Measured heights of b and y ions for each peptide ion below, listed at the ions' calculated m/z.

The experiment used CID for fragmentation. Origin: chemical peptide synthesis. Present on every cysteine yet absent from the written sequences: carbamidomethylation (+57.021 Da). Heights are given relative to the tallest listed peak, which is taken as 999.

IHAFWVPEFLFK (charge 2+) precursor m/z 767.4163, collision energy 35
251.1503 | 330 "b2" / 294.1812 | 40 "y2"
322.1874 | 350 "b3" / 407.2653 | 40 "y3"
469.2558 | 170 "b4" / 554.3337 | 100 "y4"
564.2873 | 10 "b9++" / 606.8262 | 20 "y9++"
642.3448 | 20 "y10++" / 655.3351 | 310 "b5"
683.3763 | 40 "y5" / 694.3635 | 40 "b11++"
710.8743 | 559 "y11++" / 754.4035 | 310 "b6"
780.4291 | 669 "y6" / 879.4974 | 529 "y7"
980.4988 | 40 "b8" / 1065.5768 | 549 "y8"
1127.5673 | 40 "b9" / 1212.6451 | 490 "y9"
1240.6514 | 60 "b10" / 1283.6823 | 999 "y10"
1387.7197 | 30 "b11"

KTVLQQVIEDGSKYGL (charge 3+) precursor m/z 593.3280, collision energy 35
189.1234 | 60 "y2" / 221.6548 | 30 "b4++"
284.1605 | 10 "y5++" / 285.6841 | 40 "b5++"
312.6712 | 20 "y6++" / 329.2183 | 50 "b3"
349.7134 | 100 "b6++" / 352.1867 | 160 "y3"
370.1847 | 50 "y7++" / 399.2476 | 450 "b7++"
434.7060 | 160 "y8++" / 442.3024 | 569 "b4"
455.7896 | 759 "b8++" / 480.2816 | 200 "y4"
491.2480 | 360 "y9++" / 520.3110 | 729 "b9++"
540.7822 | 60 "y10++" / 567.3137 | 290 "y5"
570.3610 | 230 "b5" / 577.8244 | 549 "b10++"
604.8115 | 70 "y11++" / 606.3351 | 150 "b11++"
624.3351 | 679 "y6" / 649.8512 | 170 "b12++"
668.8408 | 60 "y12++" / 698.4196 | 200 "b6"
713.8986 | 280 "b13++" / 725.3828 | 50 "y13++"
739.3621 | 899 "y7" / 774.9171 | 50 "y14++"
795.4303 | 679 "b14++" / 797.4880 | 789 "b7"
823.9410 | 949 "b15++" / 825.4409 | 210 "y15++"
868.4047 | 999 "y8" / 910.5720 | 450 "b8"
981.4888 | 190 "y9" / 1039.6146 | 60 "b9"
1080.5571 | 10 "y10" / 1298.6951 | 30 "b12"

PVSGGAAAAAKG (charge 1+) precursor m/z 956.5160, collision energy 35
284.1605 | 30 "b3" / 341.1819 | 30 "b4"
346.2085 | 10 "y4" / 398.2034 | 70 "b5"
417.2456 | 50 "y5" / 469.2405 | 160 "b6"
488.2827 | 100 "y6" / 540.2776 | 270 "b7"
559.3198 | 30 "y7" / 611.3148 | 509 "b8"
616.3413 | 20 "y8" / 673.3628 | 80 "y9"
682.3519 | 769 "b9" / 753.3890 | 999 "b10"
760.3948 | 250 "y10" / 881.4839 | 919 "b11"

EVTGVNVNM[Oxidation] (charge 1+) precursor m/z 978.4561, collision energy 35
280.0962 | 79 "y2" / 379.1646 | 79 "y3"
486.2558 | 95 "b5" / 493.2075 | 761 "y4"
592.2759 | 63 "y5" / 600.2988 | 222 "b6"
649.2974 | 285 "y6" / 699.3672 | 999 "b7"
750.3451 | 967 "y7" / 813.4101 | 317 "b8"
849.4135 | 32 "y8"

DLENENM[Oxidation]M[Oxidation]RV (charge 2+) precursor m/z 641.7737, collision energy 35
229.1183 | 210 "b2" / 274.1874 | 150 "y2"
358.1609 | 260 "b3" / 406.1755 | 20 "y6++"
421.2228 | 270 "y3" / 463.1969 | 140 "y7++"
472.2038 | 160 "b4" / 527.7183 | 999 "y8++"
568.2582 | 300 "y4" / 583.2343 | 969 "b9++"
584.2603 | 190 "y9++" / 601.2464 | 519 "b5"
682.3011 | 649 "y5" / 715.2893 | 100 "b6"
811.3437 | 280 "y6" / 862.3247 | 90 "b7"
925.3866 | 839 "y7" / 1009.3601 | 60 "b8"
1054.4292 | 120 "y8"

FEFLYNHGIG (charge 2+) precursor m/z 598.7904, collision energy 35
249.1270 | 242 "y5++" / 277.1183 | 400 "b2"
383.2037 | 32 "y4" / 424.1867 | 242 "b3"
460.7349 | 95 "y8++" / 476.2216 | 32 "b7++"
497.2467 | 263 "y5" / 504.7323 | 126 "b8++"
525.2562 | 63 "y9++" / 537.2708 | 158 "b4"
561.2744 | 999 "b9++" / 660.3100 | 431 "y6"
700.3341 | 84 "b5" / 773.3940 | 231 "y7"
814.3770 | 21 "b6" / 920.4625 | 683 "y8"
951.4359 | 42 "b7" / 1008.4574 | 84 "b8"

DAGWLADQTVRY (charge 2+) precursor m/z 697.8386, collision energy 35
244.0928 | 50 "b3" / 338.1823 | 390 "y2"
426.7141 | 20 "y7++" / 430.1721 | 270 "b4"
437.2507 | 120 "y3" / 483.2562 | 10 "y8++"
538.2984 | 160 "y4" / 543.2562 | 430 "b5"
576.2958 | 140 "y9++" / 604.8066 | 100 "y10++"
607.3016 | 999 "b11++" / 614.2933 | 250 "b6"
640.3251 | 60 "y11++" / 666.3569 | 140 "y5"
729.3203 | 60 "b7" / 781.3839 | 380 "y6"
852.4210 | 699 "y7" / 857.3788 | 100 "b8"
958.4265 | 100 "b9" / 965.5051 | 619 "y8"
1057.4949 | 250 "b10" / 1151.5844 | 20 "y9"
1208.6058 | 20 "y10" / 1213.5961 | 30 "b11"

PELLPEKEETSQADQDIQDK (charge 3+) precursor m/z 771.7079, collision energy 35
227.1026 | 50 "b2" / 262.1397 | 20 "y2"
340.1867 | 200 "b3" / 390.1983 | 40 "y3"
431.2010 | 10 "y7++" / 453.2708 | 160 "b4"
503.2824 | 60 "y4" / 530.7489 | 70 "y9++"
533.2768 | 20 "b9++" / 550.3235 | 20 "b5"
574.2650 | 20 "y10++" / 583.8006 | 70 "b10++"
618.3093 | 60 "y5" / 624.7888 | 50 "y11++"
627.3167 | 20 "b11++" / 679.3661 | 60 "b6"
689.3101 | 50 "y12++" / 691.3459 | 90 "b12++"
726.8644 | 60 "b13++" / 746.3679 | 80 "y6"
753.8314 | 260 "y13++" / 784.3779 | 20 "b14++"
817.8788 | 20 "y14++" / 848.4072 | 40 "b15++"
861.3948 | 200 "y7" / 882.4001 | 30 "y15++"
905.9207 | 120 "b16++" / 930.9265 | 999 "y16++"
932.4319 | 430 "y8" / 936.5037 | 10 "b8"
962.4627 | 50 "b17++" / 987.4686 | 200 "y17++"
1026.4921 | 60 "b18++" / 1044.0106 | 210 "y18++"
1060.4906 | 30 "y9" / 1065.5463 | 30 "b9"
1084.0055 | 80 "b19++" / 1108.5319 | 30 "y19++"
1147.5226 | 30 "y10" / 1166.5940 | 30 "b10"
1248.5702 | 20 "y11" / 1253.6260 | 20 "b11"

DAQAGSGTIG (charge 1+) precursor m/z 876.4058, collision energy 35
443.1885 | 45 "b5" / 491.2460 | 68 "y6"
530.2205 | 68 "b6" / 562.2831 | 114 "y7"
587.2420 | 68 "b7" / 688.2897 | 340 "b8"
690.3417 | 68 "y8" / 801.3737 | 999 "b9"

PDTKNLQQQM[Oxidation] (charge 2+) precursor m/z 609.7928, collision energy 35
213.0870 | 180 "b2" / 278.6399 | 30 "b5++"
294.1118 | 220 "y2" / 314.1347 | 120 "b3"
399.2112 | 20 "b7++" / 422.1704 | 320 "y3"
442.2296 | 230 "b4" / 463.2405 | 70 "b8++"
503.7529 | 170 "y8++" / 527.2698 | 290 "b9++"
550.2290 | 400 "y4" / 556.2725 | 190 "b5"
561.2664 | 60 "y9++" / 663.3130 | 160 "y5"
669.3566 | 699 "b6" / 777.3560 | 280 "y6"
797.4152 | 999 "b7" / 905.4509 | 120 "y7"
925.4738 | 639 "b8" / 1006.4986 | 310 "y8"
1053.5323 | 450 "b9" / 1121.5255 | 80 "y9"

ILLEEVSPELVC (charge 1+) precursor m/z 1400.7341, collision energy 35
617.2963 | 220 "y5" / 697.4131 | 40 "b6"
704.3284 | 180 "y6" / 784.4451 | 70 "b7"
803.3968 | 40 "y7" / 881.4979 | 20 "b8"
932.4393 | 20 "y8" / 1010.5405 | 140 "b9"
1061.4819 | 20 "y9" / 1123.6245 | 490 "b10"
1174.5660 | 10 "y10" / 1222.6929 | 999 "b11"

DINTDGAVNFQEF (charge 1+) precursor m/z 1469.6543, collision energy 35
423.1874 | 10 "y3" / 559.2358 | 10 "b5"
570.2559 | 40 "y4" / 684.2988 | 110 "y5"
687.2944 | 90 "b7" / 783.3672 | 160 "y6"
786.3629 | 370 "b8" / 854.4043 | 60 "y7"
900.4058 | 110 "b9" / 911.4258 | 200 "y8"
1026.4528 | 130 "y9" / 1047.4741 | 679 "b10"
1127.5004 | 120 "y10" / 1175.5327 | 300 "b11"
1241.5433 | 420 "y11" / 1304.5753 | 999 "b12"